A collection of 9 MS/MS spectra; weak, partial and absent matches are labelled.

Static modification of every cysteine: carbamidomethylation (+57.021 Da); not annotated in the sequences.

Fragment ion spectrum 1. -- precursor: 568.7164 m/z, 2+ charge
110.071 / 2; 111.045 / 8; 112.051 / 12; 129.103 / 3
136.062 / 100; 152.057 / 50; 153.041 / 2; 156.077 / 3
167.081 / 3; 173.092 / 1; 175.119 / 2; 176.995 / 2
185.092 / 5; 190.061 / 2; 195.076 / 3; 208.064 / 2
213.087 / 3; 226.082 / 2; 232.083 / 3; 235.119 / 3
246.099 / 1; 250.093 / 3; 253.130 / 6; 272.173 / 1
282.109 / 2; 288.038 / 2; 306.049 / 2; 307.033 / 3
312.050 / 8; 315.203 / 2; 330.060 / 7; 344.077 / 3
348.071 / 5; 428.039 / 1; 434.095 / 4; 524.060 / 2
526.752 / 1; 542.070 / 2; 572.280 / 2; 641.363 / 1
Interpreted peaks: [(129.103, "y(1)-H2O"), (315.203, "y(3)")]
Best hit: KEETS[+79.9663]S[+79.9663]PAK
P(correct): 0.30
Also possible: KEET[+79.9663]SS[+79.9663]PAK [0.25]; KEET[+79.9663]S[+79.9663]SPAK [0.05]; other [0.40]
Too few site-determining ions to place the modification firmly.

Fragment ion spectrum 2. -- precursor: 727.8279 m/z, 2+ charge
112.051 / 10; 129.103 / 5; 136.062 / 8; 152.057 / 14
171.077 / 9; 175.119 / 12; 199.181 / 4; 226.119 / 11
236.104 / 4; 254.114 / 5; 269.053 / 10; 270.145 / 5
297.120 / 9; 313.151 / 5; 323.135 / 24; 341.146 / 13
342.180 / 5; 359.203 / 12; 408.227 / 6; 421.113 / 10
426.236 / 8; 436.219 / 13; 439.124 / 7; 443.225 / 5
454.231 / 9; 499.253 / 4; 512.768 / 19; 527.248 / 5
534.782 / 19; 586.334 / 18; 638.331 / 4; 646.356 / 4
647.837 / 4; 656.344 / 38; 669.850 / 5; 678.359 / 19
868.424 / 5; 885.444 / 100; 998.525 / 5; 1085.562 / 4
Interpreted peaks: [(171.077, "b(2)-H3PO4"), (175.119, "y(1)"), (269.053, "b(2)"), (342.180, "y(3)-NH3"), (359.203, "y(3)"), (439.124, "b(4)-H2O"), (443.225, "y(8)²⁺"), (527.248, "internal-PSDNL"), (586.334, "y(5)"), (868.424, "y(8)-NH3"), (885.444, "y(8)"), (998.525, "y(9)"), (1085.562, "y(10)")]
Best hit: S[+79.9663]TTSIPSDNLPSR
P(correct): 0.60
Also possible: ST[+79.9663]TSIPSDNLPSR [0.40]
Too few site-determining ions to place the modification firmly.

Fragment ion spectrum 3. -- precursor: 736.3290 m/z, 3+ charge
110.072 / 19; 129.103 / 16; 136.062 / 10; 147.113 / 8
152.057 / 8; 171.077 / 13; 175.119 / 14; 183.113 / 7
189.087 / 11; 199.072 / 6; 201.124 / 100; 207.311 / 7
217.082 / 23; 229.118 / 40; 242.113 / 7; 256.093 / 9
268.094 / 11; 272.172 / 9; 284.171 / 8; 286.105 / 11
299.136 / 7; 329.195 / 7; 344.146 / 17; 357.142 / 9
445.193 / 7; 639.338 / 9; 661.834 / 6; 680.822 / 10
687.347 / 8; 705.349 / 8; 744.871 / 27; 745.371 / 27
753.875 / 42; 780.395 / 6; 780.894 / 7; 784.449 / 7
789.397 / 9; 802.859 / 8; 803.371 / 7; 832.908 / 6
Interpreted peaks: [(110.072, "imm(H)"), (129.103, "y(1)-H2O"), (147.113, "y(1)"), (171.077, "internal-TS-H2O"), (189.087, "internal-TS"), (199.072, "internal-DT-H2O"), (201.124, "a(2)"), (217.082, "internal-DT"), (229.118, "b(2)"), (242.113, "internal-PSG"), (284.171, "y(2)"), (299.136, "internal-PSGG"), (344.146, "b(3)"), (445.193, "b(4)"), (661.834, "y(15)-H3PO4²⁺"), (705.349, "y(16)-H3PO4²⁺"), (753.875, "y(17)-H3PO4²⁺"), (789.397, "y(18)-H3PO4²⁺"), (802.859, "y(17)²⁺"), (832.908, "y(19)-H3PO4²⁺")]
Best hit: DLDTSAPSGGVGGGRPSSS[+79.9663]TGHK
P(correct): 0.25
Also possible: DLDTSAPSGGVGGGRPSS[+79.9663]STGHK [0.25]; DLDTSAPSGGVGGGRPS[+79.9663]SSTGHK [0.20]; DLDTSAPSGGVGGGRPSSST[+79.9663]GHK [0.15]; other [0.15]
Too few site-determining ions to place the modification firmly.

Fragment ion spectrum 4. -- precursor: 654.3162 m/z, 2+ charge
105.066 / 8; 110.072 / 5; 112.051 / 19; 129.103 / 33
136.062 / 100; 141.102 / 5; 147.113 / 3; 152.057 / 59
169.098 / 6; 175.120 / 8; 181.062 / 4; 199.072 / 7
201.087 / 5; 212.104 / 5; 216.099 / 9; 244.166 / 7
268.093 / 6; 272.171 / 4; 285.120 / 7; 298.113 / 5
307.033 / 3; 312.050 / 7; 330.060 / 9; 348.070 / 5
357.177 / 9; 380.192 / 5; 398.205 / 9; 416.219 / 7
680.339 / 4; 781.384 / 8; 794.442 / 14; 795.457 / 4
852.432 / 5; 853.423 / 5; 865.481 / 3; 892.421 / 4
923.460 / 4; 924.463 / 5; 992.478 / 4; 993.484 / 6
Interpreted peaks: [(129.103, "y(1)-H2O"), (147.113, "y(1)"), (199.072, "b(2)-H2O"), (244.166, "y(2)"), (398.205, "b(4)-H2O"), (416.219, "b(4)"), (794.442, "y(8)-H3PO4"), (865.481, "y(9)-H3PO4"), (892.421, "y(8)")]
Best hit: ESKAPALAES[+79.9663]PK
P(correct): 0.90

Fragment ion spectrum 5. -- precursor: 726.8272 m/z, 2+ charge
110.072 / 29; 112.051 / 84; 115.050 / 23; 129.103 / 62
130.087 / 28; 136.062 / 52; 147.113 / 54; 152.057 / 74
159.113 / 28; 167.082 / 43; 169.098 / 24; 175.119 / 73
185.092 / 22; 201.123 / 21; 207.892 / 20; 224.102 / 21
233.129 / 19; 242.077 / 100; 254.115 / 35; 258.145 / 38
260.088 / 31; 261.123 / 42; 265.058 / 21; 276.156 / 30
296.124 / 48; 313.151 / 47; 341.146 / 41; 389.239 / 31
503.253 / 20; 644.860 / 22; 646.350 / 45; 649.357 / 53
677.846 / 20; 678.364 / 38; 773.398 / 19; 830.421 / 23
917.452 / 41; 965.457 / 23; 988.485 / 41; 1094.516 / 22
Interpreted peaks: [(167.082, "b(2)-H3PO4"), (175.119, "y(1)"), (254.115, "b(3)-H3PO4"), (265.058, "b(2)"), (313.151, "internal-ASGP"), (677.846, "parent-H3PO4²⁺"), (773.398, "y(7)"), (830.421, "y(8)"), (917.452, "y(9)"), (988.485, "y(10)")]
Best hit: S[+79.9663]PSLASGPGPSPYR
P(correct): 0.80
Also possible: SPS[+79.9663]LASGPGPSPYR [0.15]
Too few site-determining ions to place the modification firmly.

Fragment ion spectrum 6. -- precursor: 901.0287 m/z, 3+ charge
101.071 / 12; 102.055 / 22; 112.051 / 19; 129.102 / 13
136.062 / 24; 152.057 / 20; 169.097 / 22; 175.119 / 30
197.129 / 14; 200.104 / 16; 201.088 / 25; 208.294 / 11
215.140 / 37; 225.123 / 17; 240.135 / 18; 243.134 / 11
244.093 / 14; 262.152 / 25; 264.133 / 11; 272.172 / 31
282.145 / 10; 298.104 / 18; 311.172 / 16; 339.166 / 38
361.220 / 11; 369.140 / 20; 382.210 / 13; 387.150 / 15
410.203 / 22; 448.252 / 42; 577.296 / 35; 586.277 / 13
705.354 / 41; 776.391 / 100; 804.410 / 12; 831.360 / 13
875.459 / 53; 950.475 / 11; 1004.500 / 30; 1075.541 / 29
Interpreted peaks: [(101.071, "imm(Q)"), (102.055, "a(1)"), (175.119, "y(1)"), (200.104, "internal-AQ"), (201.088, "internal-EA"), (215.140, "a(2)"), (225.123, "b(2)-H2O"), (243.134, "b(2)"), (244.093, "internal-QD"), (262.152, "y(2)"), (282.145, "b(3)-H2O"), (339.166, "b(4)-H2O"), (361.220, "y(3)"), (410.203, "b(5)-H2O"), (448.252, "y(4)"), (577.296, "y(5)"), (705.354, "y(6)"), (776.391, "y(7)"), (875.459, "y(8)"), (1004.500, "y(9)"), (1075.541, "y(10)")]
Best hit: ELGGAQDEEDGS[+79.9663]DNEAEVAQESVSR
P(correct): 0.90

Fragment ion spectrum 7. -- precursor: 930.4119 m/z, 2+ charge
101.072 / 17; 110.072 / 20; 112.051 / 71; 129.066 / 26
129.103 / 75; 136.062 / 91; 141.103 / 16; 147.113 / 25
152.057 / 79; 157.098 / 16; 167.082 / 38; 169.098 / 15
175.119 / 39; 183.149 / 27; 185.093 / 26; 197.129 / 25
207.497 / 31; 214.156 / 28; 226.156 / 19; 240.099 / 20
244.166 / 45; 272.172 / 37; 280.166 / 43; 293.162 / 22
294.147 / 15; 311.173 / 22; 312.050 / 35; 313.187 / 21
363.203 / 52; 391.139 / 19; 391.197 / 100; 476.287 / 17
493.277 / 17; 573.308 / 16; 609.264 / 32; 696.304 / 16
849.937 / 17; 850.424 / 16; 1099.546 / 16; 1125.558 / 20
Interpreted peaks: [(101.072, "a(1)"), (129.103, "y(1)-H2O"), (147.113, "y(1)"), (214.156, "a(2)"), (226.156, "y(2)-H2O"), (244.166, "y(2)"), (311.173, "b(3)-H3PO4"), (313.187, "y(3)-H3PO4"), (391.139, "b(3)-H2O"), (609.264, "y(5)"), (696.304, "y(6)")]
Best hit: QIS[+79.9663]PLSTSGNVSPTS[+79.9663]PK
P(correct): 0.80
Also possible: other [0.20]

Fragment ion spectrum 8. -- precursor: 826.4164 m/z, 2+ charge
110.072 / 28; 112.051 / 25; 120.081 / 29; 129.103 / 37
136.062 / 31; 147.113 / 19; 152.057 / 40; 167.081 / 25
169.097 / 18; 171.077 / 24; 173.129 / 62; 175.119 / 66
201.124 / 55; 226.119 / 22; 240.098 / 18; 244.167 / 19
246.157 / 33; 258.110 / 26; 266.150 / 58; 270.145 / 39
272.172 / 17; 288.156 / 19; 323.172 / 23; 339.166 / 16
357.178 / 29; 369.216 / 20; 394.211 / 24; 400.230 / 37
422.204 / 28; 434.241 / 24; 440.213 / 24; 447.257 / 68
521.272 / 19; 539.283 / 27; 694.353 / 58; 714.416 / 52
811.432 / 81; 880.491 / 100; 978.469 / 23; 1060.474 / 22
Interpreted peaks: [(129.103, "y(1)-H2O"), (147.113, "y(1)"), (173.129, "a(2)"), (201.124, "b(2)"), (270.145, "b(3)-H2O"), (288.156, "b(3)"), (369.216, "internal-PAVT"), (447.257, "y(4)"), (714.416, "y(7)"), (880.491, "y(9)-H3PO4"), (978.469, "y(9)")]
Best hit: SLSTSVVPS[+79.9663]PAVTQAK
P(correct): 0.85
Also possible: other [0.15]

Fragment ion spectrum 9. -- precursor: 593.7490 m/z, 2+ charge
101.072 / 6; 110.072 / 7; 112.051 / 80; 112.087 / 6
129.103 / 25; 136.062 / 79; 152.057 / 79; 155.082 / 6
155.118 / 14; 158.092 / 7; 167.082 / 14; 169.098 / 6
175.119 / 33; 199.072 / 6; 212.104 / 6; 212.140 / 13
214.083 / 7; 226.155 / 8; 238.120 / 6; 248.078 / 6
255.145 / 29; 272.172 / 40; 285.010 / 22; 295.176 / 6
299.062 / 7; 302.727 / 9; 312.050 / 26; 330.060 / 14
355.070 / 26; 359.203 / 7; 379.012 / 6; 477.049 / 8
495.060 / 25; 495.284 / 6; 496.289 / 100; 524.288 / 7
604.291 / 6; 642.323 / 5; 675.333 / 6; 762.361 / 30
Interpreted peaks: [(112.087, "imm(R-NH3)"), (158.092, "y(1)-NH3"), (175.119, "y(1)"), (214.083, "b(3)-H3PO4"), (255.145, "y(2)-NH3"), (272.172, "y(2)"), (359.203, "y(3)"), (604.291, "y(5)"), (675.333, "y(6)"), (762.361, "y(7)")]
Best hit: SGS[+79.9663]ISAMNSPR
P(correct): 0.75
Also possible: S[+79.9663]GSISAMNSPR [0.20]
Too few site-determining ions to place the modification firmly.

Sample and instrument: The sample comes from Neurospora crassa. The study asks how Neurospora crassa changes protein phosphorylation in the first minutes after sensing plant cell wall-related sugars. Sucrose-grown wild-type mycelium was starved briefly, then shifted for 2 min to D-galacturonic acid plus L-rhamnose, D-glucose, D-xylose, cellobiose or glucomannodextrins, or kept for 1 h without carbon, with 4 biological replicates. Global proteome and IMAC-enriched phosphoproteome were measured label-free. The enzyme used for digestion was trypsin. Data acquired on Q Exactive.